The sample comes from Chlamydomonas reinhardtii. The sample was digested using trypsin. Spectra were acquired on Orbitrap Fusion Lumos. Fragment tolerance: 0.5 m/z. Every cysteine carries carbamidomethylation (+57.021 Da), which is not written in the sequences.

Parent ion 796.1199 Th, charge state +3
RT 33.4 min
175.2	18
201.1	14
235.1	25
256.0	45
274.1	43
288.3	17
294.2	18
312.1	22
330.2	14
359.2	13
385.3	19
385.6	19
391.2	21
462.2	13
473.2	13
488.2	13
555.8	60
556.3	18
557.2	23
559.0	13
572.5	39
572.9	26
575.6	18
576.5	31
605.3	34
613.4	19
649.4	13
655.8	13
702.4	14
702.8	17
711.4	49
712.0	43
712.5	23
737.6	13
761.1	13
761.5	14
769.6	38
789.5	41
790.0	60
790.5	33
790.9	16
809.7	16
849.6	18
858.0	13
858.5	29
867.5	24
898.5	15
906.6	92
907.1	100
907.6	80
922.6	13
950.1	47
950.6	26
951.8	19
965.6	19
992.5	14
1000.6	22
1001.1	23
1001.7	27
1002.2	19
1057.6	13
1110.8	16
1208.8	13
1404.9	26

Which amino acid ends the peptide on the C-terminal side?
Arginine [R].

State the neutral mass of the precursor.
Subtract 1.00728 from the m/z and multiply the result by 3: 2385.338 Da.

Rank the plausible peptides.
GTDITSPHGVPVDLLDRLVIIR (prob. 99%)

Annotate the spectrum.
m/z 175.2: y1
m/z 288.3: y2
m/z 613.4: y5
m/z 769.6: y6
m/z 385.3: y6++
m/z 1110.8: y9
m/z 555.8: y9++
m/z 711.4: y12++
m/z 761.1: y13++
m/z 790.0: y14++
m/z 858.5: y15++
m/z 906.6: y16++
m/z 950.1: y17++
m/z 1000.6: y18++
m/z 274.1: b3
m/z 488.2: b5
m/z 965.6: b10
m/z 809.7: b16++
m/z 867.5: y7-NH3
m/z 1208.8: y10-NH3
m/z 256.0: b3-H2O
m/z 359.2: a4
m/z 572.5: y15+++ or b12-H2O++

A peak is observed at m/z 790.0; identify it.
The ion y14++ gives the peak at m/z 790.0; it corresponds to the last 14 residues (GVPVDLLDRLVIIR), charge 2+.

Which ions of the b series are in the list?
b3, b5, b10 and b16.